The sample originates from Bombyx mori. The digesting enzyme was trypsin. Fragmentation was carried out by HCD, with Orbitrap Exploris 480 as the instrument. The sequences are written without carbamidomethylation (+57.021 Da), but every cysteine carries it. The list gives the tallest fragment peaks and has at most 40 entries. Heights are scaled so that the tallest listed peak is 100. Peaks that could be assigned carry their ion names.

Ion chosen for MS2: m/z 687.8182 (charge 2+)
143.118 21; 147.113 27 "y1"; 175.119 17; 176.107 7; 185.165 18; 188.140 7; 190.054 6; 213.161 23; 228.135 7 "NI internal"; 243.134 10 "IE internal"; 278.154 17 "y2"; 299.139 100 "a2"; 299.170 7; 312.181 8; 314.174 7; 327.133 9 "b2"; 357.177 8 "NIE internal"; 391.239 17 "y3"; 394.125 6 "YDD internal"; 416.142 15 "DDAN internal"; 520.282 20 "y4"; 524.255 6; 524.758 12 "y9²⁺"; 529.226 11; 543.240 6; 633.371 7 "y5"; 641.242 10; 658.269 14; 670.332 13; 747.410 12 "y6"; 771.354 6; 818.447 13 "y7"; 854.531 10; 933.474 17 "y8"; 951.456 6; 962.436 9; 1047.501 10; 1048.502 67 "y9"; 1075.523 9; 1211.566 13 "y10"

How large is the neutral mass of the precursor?
First m/z − 1.00728, then × 2: 1373.622 Da.

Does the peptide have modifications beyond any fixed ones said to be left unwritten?
No modification to report.

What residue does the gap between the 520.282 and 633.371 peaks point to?
Taking the difference yields 113.089, in agreement with leucine or isoleucine (L/I), residue mass 113.084.

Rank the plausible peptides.
#1 YYDDANIEIMK - 99%

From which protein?
Rieske domain-containing protein (A0A8R2AIR2), residues 270 to 280 (other genes whose proteins hold it: 1).

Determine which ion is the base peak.
Identity of m/z 299.139: a2 - the first 2 residues (YY), charge 1+, minus CO.